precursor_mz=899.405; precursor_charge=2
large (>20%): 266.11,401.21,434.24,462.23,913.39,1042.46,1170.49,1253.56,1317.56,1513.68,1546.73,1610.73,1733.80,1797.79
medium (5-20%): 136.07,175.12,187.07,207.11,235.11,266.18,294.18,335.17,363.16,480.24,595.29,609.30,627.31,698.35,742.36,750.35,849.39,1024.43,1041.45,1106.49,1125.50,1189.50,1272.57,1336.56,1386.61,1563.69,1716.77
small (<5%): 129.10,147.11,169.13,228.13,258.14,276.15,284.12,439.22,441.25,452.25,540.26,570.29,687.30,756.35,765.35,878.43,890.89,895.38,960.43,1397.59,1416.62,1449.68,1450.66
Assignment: AYLNFM(ox)GNEFGHPER (0.95)
Molecular formula: C80H112N22O24S; Calculated monoisotopic mass: 1796.7941 Da; Explained intensity: 32%; Bond coverage: 8 of 14; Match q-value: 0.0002; Measured neutral mass: 1796.795 Da; Stretches of unproven order: A1-Y2, L3-N4, G7-E9, G11-H12, P13-E14
Marked peaks:
m/z 401.21: y3
m/z 434.24: a4
m/z 1042.46: y9
m/z 462.23: b4
m/z 1797.79: p
m/z 235.11: b2
m/z 1125.50: y10-CH4SO
m/z 1189.50: y10
m/z 207.11: a2
m/z 742.36: y6
m/z 136.07: imm Y
m/z 1563.69: y13
m/z 175.12: y1
m/z 1336.56: y11
m/z 595.29: y5
m/z 1386.61: y12-CH4SO
m/z 609.30: b5
m/z 1272.57: y11-CH4SO
m/z 890.89: p-NH3++
m/z 1397.59: b12
Probably co-isolated: EGPPVFEQPEM(ox)TYEK (2+), giving y1 147.11, b2 187.07, y2 276.15, b3 284.12, y3 439.22, b5 480.24, y4 540.26, b6 627.31, y5 687.30, b7 756.35, y7 913.39, y8 1041.45, y9 1170.49, y10 1317.56, y11 1416.62, y12 1513.68, y13 1610.73

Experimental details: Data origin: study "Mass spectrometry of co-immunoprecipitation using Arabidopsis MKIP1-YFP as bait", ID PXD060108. Organism: Arabidopsis thaliana. Conditions of this sample: strain: Col-0; extract: anti-YFP co-immunoprecipitate. Enzymatic digestion was performed using trypsin. Data were collected on Q Exactive. Processing: isotope clusters collapsed and converted to charge 1; other peaks left as measured.